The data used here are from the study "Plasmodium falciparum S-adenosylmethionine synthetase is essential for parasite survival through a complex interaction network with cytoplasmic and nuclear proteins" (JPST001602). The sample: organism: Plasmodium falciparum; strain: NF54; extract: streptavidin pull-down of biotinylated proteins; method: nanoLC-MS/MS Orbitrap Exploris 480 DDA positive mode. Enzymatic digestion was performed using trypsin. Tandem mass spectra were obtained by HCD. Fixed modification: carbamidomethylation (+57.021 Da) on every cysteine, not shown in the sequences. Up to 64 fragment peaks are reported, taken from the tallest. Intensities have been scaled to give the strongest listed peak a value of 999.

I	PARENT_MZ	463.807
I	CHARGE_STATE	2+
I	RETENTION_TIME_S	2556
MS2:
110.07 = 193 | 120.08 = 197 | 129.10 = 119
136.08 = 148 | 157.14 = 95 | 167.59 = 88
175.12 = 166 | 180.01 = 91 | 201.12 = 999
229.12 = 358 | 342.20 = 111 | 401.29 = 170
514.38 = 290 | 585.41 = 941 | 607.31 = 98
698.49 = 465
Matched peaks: 175.12: y1, 401.29: y3, 514.38: y4, 585.41: y5, 698.49: y6, 229.12: b2, 342.20: b3, 201.12: a2
ID: DLIAIILR [firm]
Molecular formula: C43H79N11O11; Matched intensity: 77%; Backbone bonds with an ion: 5 of 7